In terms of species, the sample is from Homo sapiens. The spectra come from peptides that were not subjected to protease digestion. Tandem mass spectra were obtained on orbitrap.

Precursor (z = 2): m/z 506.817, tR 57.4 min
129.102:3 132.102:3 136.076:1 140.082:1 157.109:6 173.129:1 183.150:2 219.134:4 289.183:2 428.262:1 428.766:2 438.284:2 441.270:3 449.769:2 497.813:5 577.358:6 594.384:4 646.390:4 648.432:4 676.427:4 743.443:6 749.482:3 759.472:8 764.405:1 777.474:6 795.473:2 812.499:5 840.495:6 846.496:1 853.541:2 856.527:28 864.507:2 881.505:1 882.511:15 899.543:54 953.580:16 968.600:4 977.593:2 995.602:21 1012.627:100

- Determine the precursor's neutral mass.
  M = (m/z − 1.00728) × 2 = 1011.619 Da.

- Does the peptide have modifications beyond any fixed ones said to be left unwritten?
  No.

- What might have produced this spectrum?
  1. RPLARVTSL - 99%

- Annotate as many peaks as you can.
  1012.627 = precursor; 856.527 = y8; 759.472 = y7; 777.474 = b7-NH3; 577.358 = b5-NH3; 497.813 = precursor-H2O++; 594.384 = b5; 676.427 = b6-NH3; 219.134 = y2; 646.390 = y6; 132.102 = y1; 441.270 = b8++; 438.284 = b4; 289.183 = b5-NH3++; 428.766 = y8++; 864.507 = b8-NH3; 428.262 = ARVT internal

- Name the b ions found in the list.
  b4, b5 and b8.

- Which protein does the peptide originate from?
  Neuroepithelial cell-transforming gene 1 protein (NET1, Q7Z628), residues 93 to 101.

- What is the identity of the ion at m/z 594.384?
  The annotation at m/z 594.384 is b5, which stands for the first 5 residues (RPLAR), charge 1+.